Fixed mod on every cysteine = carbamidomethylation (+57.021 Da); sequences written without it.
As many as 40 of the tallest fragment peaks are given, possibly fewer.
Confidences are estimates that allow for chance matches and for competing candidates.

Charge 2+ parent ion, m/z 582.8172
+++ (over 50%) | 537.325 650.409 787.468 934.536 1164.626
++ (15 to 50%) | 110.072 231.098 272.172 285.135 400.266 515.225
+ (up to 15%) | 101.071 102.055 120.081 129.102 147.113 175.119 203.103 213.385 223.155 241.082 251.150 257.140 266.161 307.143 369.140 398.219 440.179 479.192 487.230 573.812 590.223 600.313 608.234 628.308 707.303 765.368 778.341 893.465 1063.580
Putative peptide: TEFHIHKPR
Est. probability: 99%
Precursor mass error: -0.1 ppm
Share of listed intensity explained: 86%
Order taken from the database: none
Fragment annotation: 175.119 y1 +R; 272.172 y2 +P; 400.266 y3 +K; 537.325 y4 +H; 650.409 y5 +I; 787.468 y6 +H; 934.536 y7 +F; 1063.580 y8 +E; 231.098 b2 +TE; 515.225 b4 +FH; 628.308 b5 +I; 765.368 b6 +H; 893.465 b7 +K; 203.103 a2; 487.230 a4; 600.313 a5; 573.812 prec-H2O 2+; 1164.626 prec; 223.155 int HI-CO; 251.150 int HI; 257.140 int FH-CO; 266.161 int HK; 285.135 int FH; 398.219 int FHI; 102.055 imm E; 110.072 imm H; 120.081 imm F

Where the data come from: Sampled organism(s): Xenopus laevis. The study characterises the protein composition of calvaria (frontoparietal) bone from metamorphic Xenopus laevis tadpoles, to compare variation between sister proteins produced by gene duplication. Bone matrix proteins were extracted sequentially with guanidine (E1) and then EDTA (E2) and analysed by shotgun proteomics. Stage NF60 calvaria cleaned with collagenase/trypsin and dried, chondroitinase-treated, then extracted sequentially with 4 M guanidine (E1) and 0.5 M EDTA (E2). SP3 cleanup and trypsin digestion, reversed-phase nanoLC on UltiMate 3000 with Q Exactive HF-X, HCD. Experimental condition: material: calvaria bone (frontoparietal); time: stage NF60 (metamorphic tadpole). Peptides were produced with trypsin as the protease. The spectra were recorded on Q Exactive HF-X. Fragment peaks have been charge-reduced to 1+ wherever their charge could be determined.